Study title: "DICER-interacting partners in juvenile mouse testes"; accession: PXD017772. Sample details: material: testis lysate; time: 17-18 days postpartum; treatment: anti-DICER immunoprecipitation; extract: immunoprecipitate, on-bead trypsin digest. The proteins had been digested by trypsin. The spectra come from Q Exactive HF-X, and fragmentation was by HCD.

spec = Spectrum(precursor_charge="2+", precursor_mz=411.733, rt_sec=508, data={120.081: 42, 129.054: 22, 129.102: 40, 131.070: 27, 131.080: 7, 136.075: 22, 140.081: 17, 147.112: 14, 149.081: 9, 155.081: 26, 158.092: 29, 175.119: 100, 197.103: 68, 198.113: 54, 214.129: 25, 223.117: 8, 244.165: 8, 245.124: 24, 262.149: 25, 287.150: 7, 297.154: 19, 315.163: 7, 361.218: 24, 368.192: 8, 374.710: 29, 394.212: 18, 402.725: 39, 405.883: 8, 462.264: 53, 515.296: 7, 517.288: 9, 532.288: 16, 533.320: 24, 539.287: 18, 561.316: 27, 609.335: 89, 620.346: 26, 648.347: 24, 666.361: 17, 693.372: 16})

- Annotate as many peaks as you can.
  y1 +R 175.119
y2 +S 262.149
y3 +V 361.218
y4 +T 462.264
y5 +F 609.335
b2 +GR 214.129
b5 +FTV 561.316
b6 +S 648.347
y1-NH3 158.092
y2-NH3 245.124
y6-NH3++ 374.710
b2-NH3 197.103
b4-NH3++ 223.117
a5 533.320
a6 620.346
precursor-H2O++ 402.725
imm F 120.081

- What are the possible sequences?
  GRFTVSR (secure)

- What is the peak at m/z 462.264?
  What appears at m/z 462.264 is y4, namely the last 4 residues (TVSR), charge 1+.

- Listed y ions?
  y1, y2, y3, y4 and y5.

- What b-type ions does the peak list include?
  b2, b5 and b6.